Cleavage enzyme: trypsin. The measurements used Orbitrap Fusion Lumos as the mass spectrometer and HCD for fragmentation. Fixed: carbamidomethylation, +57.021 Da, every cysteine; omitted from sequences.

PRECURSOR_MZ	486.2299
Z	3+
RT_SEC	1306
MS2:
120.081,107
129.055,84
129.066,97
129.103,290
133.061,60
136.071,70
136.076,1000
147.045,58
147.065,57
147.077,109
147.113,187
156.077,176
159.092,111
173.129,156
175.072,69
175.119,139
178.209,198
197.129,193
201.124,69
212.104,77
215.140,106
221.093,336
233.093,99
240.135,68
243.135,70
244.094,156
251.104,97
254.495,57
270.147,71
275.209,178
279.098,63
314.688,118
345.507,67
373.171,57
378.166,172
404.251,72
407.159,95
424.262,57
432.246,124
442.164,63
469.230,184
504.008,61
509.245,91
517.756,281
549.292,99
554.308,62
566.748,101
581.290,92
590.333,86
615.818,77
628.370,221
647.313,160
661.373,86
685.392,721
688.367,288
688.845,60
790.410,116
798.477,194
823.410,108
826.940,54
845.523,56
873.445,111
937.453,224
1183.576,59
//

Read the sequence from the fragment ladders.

A neutral mass of 1455.668 Da follows from the precursor at m/z 486.2299 with charge 3+.

y series from the C-terminal end, starting value H2O + H+ (19.018):
y1 147.113: +128.095 = K
y2 275.209: +128.096 = K
y3 404.251: +129.042 = E
y4 590.333: +186.082 = W
y5 661.373: +71.040 = A
y6 790.410: +129.037 = E
y7 937.453: +147.043 = M(+15.99)
Intact peptide (MH+) less the final y ion: 519.22 = a gap, left open

The b ladder begins at 1.007 (a proton) and is read from the N-terminus:
b2 279.098: +278.091 = possibly D + Y, or F + M, or M + M(+15.99)
b3 407.159: +128.061 = Q

From b 407.159, y 937.453 and the neutral mass: 113.07 = L/I

From these steps alone: <278.091>QLM[Oxidation]EAWEKK. Leu and Ile weigh the same, so both are written L.

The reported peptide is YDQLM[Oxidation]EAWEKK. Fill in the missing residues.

YD accounts for the 278.091 gap (calc. 278.090).
Calculated mass 1455.670 Da; observed 1455.668 Da.

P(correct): 99%
Explained peaks: y1-H2O 129.10, immonium Y 136.08, y1 147.11, immonium W 159.09, a2 251.10, y2 275.21, b2 279.10, y3 404.25, b3 407.16, y7^2 469.23, y9-NH3^2 581.29, y4 590.33, y10^2 647.31, y5 661.37, y6 790.41, y7-CH4SO 873.45, y7 937.45